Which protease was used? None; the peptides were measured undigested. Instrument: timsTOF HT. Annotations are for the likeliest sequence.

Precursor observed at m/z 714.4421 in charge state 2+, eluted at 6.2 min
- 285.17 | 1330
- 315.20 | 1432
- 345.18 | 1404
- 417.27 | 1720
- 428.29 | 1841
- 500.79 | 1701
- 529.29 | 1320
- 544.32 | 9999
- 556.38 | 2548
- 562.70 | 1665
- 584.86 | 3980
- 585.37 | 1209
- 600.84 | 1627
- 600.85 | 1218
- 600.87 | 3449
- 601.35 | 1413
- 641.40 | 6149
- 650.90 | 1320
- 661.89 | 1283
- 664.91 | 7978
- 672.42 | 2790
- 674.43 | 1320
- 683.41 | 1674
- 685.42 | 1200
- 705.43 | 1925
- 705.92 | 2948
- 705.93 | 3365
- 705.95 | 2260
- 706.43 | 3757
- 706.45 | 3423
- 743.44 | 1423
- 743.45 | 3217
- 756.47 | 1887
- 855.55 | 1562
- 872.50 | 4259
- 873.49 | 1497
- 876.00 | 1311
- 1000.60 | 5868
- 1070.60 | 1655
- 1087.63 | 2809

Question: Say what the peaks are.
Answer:
mz,ion
544.32,y4
672.42,y5 +K
743.45,y6 +A
872.50,y7 +E
1000.60,y8 +K
500.79,y8++
1087.63,y9 +S
600.85,y10++ +L
664.91,y11++ +K
428.29,b4
556.38,b5 +K
685.42,b6 +E
756.47,b7 +A
584.86,b10++ +KQR
641.40,b11++ +L
1070.60,y9-NH3
705.43,precursor-H2O++
705.93,precursor-NH3++
285.17,int QR
345.18,int SKE
601.35,y10++ iso1
706.43,precursor-NH3++ iso1

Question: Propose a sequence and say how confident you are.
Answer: VKLSKEAKQRLQ
Conf.: near certain
Not ruled out: none found

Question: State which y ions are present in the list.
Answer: y4, y5, y6, y7, y8, y9, y10 and y11.

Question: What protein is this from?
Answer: Mitochondrial import receptor subunit TOM7 homolog (Tomm7, Q9D173), residues 2 to 13.

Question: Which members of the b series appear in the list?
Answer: b4, b5, b6, b7, b10 and b11.

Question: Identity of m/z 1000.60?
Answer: That's y8 at m/z 1000.60, in other words the last 8 residues (KEAKQRLQ), charge 1+.